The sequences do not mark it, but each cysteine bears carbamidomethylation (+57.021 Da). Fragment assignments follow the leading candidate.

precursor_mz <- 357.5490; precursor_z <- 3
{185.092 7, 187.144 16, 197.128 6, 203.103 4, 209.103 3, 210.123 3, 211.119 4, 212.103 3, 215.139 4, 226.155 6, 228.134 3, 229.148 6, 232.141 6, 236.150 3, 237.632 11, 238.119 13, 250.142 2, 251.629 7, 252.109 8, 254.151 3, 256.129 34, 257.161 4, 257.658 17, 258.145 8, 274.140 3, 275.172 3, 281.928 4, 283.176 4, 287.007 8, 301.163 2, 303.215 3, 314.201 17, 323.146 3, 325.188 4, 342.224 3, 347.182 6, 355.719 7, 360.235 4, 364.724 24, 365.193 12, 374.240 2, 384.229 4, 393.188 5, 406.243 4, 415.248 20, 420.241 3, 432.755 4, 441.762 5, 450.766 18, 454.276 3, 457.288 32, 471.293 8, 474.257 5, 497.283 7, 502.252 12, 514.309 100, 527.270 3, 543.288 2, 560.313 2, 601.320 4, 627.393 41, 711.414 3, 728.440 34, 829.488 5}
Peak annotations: y5 (514.309); y6 (627.393); y7 (728.440); ATT-18 internal (256.129); y4 (457.288); y7(2+) (364.724); y8(2+) (415.248); y9(2+) (450.766); y5(2+) (257.658); y6(2+) (314.201); TL-28 internal (187.144); y7-18(2+) (355.719); y5-17 (497.283); TT-18 internal (185.092); y4(2+) (229.148); TL-18 internal (197.128); y2 (232.141); PK internal (226.155); y9-18(2+) (441.762); y8 (829.488); TT internal (203.103); b4-18 (325.188); GPK internal (283.176); y8-18(2+) (406.243); y3 (360.235); TL internal (215.139); ATT internal (274.140); y3-18 (342.224)
Possible peptides:
* AVATTLGPKGR (prob. 99%)
Mods: none
Chemical formula: C46H83N15O14
Monoisotopic mass: 1069.6244 Da
Mass error: +0.7 ppm
Intensity explained: 71%
Bond coverage: 8 of 10
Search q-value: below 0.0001
Species: Chaetomium thermophilum
Precursor neutral mass: 1069.625 Da

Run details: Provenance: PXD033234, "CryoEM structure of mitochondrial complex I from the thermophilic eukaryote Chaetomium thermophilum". The sample material stems from Thermochaetoides thermophila. Sample details: material: purified mitochondrial complex I. Protease for the digest: trypsin. Fragment spectra were generated by HCD and measured on Orbitrap Fusion Lumos.